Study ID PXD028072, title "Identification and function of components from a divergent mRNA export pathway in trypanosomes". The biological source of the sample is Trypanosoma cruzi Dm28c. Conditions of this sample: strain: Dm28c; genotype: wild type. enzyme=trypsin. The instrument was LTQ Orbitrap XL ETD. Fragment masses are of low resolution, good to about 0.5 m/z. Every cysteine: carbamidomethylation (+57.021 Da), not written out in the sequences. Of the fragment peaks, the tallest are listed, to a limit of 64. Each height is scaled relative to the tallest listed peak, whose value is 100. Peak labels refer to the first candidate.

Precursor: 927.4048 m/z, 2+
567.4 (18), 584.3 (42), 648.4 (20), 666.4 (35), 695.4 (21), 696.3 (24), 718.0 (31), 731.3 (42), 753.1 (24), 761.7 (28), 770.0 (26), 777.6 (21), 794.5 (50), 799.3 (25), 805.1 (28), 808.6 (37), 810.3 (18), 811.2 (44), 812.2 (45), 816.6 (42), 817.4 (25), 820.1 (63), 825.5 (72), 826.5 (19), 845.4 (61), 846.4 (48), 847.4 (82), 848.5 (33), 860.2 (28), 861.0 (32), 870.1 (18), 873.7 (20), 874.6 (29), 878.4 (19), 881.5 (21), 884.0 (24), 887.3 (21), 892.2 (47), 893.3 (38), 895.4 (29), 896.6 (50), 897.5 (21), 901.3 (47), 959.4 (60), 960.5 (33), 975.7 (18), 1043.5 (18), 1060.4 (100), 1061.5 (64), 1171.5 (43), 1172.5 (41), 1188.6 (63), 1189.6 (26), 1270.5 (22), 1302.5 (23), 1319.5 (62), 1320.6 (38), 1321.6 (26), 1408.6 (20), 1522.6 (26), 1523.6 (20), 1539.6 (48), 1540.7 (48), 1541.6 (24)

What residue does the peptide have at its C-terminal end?
Tryptophan, written W.

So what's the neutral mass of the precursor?
Multiplying (m/z − 1.00728) by 2 gives a neutral mass of 1852.795 Da.

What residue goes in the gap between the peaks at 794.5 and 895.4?
Gap: 100.9 | Match: threonine (T) | Residue mass: 101.0

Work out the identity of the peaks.
584.3 -> y4; 731.3 -> y5; 845.4 -> y6; 959.4 -> y7; 1060.4 -> y8; 1188.6 -> y9; 1319.5 -> y10; 1539.6 -> y12; 820.1 -> y13++; 884.0 -> y14++; 666.4 -> b6; 794.5 -> b7; 895.4 -> b8; 1270.5 -> b11; 825.5 -> b14++; 1043.5 -> y8-NH3; 1522.6 -> y12-NH3; 648.4 -> b6-H2O; 878.4 -> b8-NH3; 960.5 -> y7 M+1; 1061.5 -> y8 M+1; 1189.6 -> y9 M+1; 1320.6 -> y10 M+1; 1523.6 -> y12-NH3 M+1; 1540.7 -> y12 M+1

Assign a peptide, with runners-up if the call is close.
SQVGYMQTNNFHNQW, 0.99

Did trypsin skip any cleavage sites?
There are none.